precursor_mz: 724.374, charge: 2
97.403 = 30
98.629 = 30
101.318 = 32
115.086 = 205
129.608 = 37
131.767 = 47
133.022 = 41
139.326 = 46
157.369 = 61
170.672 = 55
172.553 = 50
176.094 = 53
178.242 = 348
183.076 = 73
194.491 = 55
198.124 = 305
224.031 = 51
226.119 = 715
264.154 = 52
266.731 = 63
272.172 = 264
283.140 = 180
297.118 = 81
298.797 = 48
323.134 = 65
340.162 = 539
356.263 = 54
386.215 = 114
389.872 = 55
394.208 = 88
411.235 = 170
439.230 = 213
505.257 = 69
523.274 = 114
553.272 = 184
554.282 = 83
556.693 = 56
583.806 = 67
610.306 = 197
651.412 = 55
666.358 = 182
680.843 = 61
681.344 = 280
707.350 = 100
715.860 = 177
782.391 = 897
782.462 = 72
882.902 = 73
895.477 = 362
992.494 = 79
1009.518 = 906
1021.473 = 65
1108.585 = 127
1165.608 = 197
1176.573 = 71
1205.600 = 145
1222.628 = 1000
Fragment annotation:
y2 +PR	272.172
y3 +N	386.215
y4 +H	523.274
y5 +S	610.306
y6 +A	681.344
y7 +T	782.391
y8 +I	895.477
y9 +N	1009.518
y10 +V	1108.585
y11 +G	1165.608
y12 +G	1222.628
b2 +[Delta:H(2)C(2)]-AQ	226.119
b3 +G	283.140
b4 +G	340.162
b5 +V	439.230
b6 +N	553.272
b7 +I	666.358
b12	1176.573
y9-NH3	992.494
y12-NH3	1205.600
b4-NH3	323.134
a2	198.124
a5	411.235
parent-NH3²⁺	715.860
Leading candidate: [Delta:H(2)C(2)]-AQGGVNITASHNPR
Confidence: strong, 90%
Explained intensity: 76% | Cleavages seen: 11 of 13 | Stretches of unproven order: A1-Q2, P13-R14

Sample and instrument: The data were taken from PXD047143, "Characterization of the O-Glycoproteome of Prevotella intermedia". The analysed material came from Prevotella intermedia ATCC 25611 = DSM 20706. Prevotella intermedia was fractionated into membrane, soluble, detergent-extracted inner membrane and outer membrane vesicle samples to characterise its O-glycoproteome. Some membrane and vesicle samples were partially deglycosylated with trifluoromethanesulfonic acid. Proteins were separated by SDS-PAGE into 12 gel segments, digested and analysed by LC-MS/MS. The enzyme used for digestion was trypsin. Fragmentation: HCD; instrument: Orbitrap Fusion Lumos.